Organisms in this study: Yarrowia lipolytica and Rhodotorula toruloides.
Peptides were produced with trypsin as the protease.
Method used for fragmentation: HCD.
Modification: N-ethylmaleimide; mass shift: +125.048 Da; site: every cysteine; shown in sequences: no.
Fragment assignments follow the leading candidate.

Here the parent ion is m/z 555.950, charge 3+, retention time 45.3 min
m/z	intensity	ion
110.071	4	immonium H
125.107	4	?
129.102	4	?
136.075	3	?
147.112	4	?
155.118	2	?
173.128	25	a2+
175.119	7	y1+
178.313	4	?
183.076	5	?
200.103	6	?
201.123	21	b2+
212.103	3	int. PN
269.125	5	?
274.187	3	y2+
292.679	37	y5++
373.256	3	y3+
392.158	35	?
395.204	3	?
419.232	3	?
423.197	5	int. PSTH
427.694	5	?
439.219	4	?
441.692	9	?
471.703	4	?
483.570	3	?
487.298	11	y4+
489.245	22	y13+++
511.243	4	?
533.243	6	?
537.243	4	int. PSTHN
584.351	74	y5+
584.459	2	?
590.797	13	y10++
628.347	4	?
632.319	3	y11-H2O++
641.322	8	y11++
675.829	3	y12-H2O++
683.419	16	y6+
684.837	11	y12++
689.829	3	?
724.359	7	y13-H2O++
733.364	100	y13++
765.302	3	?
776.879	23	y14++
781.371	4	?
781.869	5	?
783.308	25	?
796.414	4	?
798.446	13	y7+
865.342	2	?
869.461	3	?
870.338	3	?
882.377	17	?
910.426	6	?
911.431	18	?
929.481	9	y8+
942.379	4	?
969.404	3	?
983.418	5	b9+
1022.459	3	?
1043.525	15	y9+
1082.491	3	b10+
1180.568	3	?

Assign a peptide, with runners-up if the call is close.
LSPSTHNMDVPNVVR - 0.99